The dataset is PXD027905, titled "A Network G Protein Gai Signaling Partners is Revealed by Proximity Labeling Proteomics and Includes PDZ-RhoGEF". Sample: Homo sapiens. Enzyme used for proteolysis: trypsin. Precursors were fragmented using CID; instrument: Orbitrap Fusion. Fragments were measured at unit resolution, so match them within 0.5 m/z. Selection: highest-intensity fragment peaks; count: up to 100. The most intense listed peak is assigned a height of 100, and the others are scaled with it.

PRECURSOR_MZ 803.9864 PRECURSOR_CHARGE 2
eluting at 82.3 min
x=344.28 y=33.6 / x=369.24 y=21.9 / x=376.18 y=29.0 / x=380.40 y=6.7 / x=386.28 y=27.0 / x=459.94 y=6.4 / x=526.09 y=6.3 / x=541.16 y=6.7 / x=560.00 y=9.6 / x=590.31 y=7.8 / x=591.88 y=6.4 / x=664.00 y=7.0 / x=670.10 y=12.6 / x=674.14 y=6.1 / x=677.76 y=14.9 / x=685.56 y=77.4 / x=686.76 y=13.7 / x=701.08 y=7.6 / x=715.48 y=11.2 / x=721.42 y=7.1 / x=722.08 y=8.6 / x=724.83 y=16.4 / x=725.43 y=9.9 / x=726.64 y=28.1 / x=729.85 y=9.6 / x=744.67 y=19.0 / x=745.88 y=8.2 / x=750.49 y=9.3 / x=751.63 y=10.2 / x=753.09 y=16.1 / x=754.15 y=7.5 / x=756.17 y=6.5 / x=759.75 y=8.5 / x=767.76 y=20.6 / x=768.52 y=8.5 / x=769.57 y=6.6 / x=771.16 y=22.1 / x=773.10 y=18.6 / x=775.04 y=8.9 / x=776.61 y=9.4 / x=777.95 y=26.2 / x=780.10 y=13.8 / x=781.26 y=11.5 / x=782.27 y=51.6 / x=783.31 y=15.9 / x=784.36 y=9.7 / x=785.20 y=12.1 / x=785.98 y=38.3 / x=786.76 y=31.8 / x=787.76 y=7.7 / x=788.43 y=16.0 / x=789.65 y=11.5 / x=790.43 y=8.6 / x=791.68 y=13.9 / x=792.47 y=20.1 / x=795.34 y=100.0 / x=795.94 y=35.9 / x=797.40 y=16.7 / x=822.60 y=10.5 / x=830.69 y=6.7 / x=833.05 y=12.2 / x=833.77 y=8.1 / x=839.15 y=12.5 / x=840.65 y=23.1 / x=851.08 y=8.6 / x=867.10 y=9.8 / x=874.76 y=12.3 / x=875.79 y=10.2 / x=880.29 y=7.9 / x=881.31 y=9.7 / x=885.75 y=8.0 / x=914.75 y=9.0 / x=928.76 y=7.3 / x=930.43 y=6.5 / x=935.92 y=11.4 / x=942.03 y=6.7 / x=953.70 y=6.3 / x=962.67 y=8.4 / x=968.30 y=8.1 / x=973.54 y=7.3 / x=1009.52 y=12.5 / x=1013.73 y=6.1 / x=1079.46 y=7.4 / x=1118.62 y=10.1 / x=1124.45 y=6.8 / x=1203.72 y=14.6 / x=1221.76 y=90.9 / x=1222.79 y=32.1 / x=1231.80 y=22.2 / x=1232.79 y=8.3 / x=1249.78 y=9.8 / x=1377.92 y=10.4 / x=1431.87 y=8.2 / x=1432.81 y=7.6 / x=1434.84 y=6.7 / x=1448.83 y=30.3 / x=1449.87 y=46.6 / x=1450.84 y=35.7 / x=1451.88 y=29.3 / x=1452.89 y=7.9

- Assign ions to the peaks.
  y1+ (376.18); y3+ (590.31); y5+ (840.65); y6+ (953.70); y9+ (1221.76); b1+ (386.28); b6+ (930.43); b8+ (1118.62); b9+ (1231.80); y5-H2O+ (822.60); b5-NH3+ (750.49); y9-H2O+ or a9+ (1203.72); parent-H2O++ (795.34); parent-NH3++ (795.94); y9+ M+1 (1222.79); b9+ M+1 (1232.79)

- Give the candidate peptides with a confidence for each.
  (+229.16)-RPGNIYSTLK(+229.16) (confident)

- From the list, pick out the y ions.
  y1, y3, y5, y6 and y9.

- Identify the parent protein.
  Raftlin (RFTN1, Q14699), residues 15 to 24.

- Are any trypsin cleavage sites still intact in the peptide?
  None were missed.